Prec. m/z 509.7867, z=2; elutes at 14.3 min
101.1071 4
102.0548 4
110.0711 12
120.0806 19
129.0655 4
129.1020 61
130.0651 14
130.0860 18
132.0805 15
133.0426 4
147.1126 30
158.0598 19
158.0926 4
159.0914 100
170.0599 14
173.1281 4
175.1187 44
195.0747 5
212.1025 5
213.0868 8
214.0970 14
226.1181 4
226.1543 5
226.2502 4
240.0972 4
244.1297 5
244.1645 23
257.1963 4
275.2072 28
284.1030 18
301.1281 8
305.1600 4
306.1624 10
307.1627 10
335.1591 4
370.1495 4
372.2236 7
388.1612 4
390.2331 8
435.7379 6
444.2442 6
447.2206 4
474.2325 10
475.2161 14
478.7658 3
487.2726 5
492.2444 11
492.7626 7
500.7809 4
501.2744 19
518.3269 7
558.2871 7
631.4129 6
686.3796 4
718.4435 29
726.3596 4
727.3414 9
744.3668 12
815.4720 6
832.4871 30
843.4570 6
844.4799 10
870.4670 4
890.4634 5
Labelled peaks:
m/z 147.1126: y1
m/z 275.2072: y2
m/z 631.4129: y5
m/z 718.4435: y6
m/z 832.4871: y7
m/z 301.1281: b2
m/z 388.1612: b3
m/z 744.3668: b6
m/z 129.1020: y1-H2O
m/z 130.0860: y1-NH3
m/z 257.1963: y2-H2O
m/z 284.1030: b2-NH3
m/z 370.1495: b3-H2O
m/z 726.3596: b6-H2O
m/z 727.3414: b6-NH3
m/z 500.7809: precursor-H2O^2
m/z 501.2744: precursor-NH3^2
m/z 444.2442: int. SKEV
m/z 101.1071: immonium K
m/z 102.0548: immonium E
m/z 159.0914: immonium W
Sequence: WNSKEVKK
Estimated probability: 0.98
Not ruled out: none found
Molecular formula: C46H75N13O13; Mass error: -1.8 ppm; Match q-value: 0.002; Precursor neutral mass: 1017.559 Da

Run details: Enzymatic digestion was performed using trypsin. Measured on Orbitrap Exploris 480.